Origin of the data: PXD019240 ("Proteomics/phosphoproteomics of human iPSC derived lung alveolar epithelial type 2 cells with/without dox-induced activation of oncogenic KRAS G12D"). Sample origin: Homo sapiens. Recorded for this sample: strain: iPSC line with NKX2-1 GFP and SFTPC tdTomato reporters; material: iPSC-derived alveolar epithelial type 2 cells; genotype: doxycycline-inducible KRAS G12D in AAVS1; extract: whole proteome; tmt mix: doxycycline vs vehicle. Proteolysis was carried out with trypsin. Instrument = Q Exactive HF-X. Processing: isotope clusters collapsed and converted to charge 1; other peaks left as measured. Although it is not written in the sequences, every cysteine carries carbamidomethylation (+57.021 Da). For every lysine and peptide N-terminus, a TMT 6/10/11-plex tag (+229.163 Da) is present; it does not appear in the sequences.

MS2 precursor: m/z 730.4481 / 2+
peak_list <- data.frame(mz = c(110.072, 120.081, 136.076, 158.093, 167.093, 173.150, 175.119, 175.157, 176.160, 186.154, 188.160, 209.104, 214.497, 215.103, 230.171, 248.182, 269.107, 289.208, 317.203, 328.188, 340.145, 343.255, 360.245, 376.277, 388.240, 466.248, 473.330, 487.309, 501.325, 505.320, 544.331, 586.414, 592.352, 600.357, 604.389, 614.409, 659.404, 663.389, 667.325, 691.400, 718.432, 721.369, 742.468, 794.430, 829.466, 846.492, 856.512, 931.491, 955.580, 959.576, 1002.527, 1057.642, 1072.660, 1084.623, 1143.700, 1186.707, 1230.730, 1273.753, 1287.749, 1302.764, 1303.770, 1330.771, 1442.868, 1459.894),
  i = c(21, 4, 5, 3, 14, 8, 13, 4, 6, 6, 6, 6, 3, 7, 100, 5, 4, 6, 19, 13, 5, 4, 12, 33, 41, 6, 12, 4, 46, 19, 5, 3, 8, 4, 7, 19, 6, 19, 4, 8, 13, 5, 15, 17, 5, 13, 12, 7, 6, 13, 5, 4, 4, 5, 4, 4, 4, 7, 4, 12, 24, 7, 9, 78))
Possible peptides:
  SAIIQNVEK: 0.99
Elemental formula: C59[13C]8H116N14[15N]2O19
Theoretical neutral mass: 1458.8812 Da
Mass error: +0.3 ppm
Matched intensity: 61%
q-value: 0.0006
From protein: 1-phosphatidylinositol 4,5-bisphosphate phosphodiesterase gamma-1 (PLCG1, P19174)
Protein's organism: Homo sapiens
Order taken from the database: none
Assignments:
y1+: 376.277
y2+: 505.320
y3+: 604.389
y4+: 718.432
y5+: 846.492
y6+: 959.576
y7+: 1072.660
y8+: 1143.700
b1+: 317.203
b2+: 388.240
b3+: 501.325
b4+: 614.409
b5+: 742.468
b6+: 856.512
b7+: 955.580
b8+: 1084.623
y2-H2O+: 487.309
y5-NH3+: 829.466
a1+: 289.208
a2+: 360.245
a3+: 473.330
a4+: 586.414
p+: 1459.894
whole tag: 230.171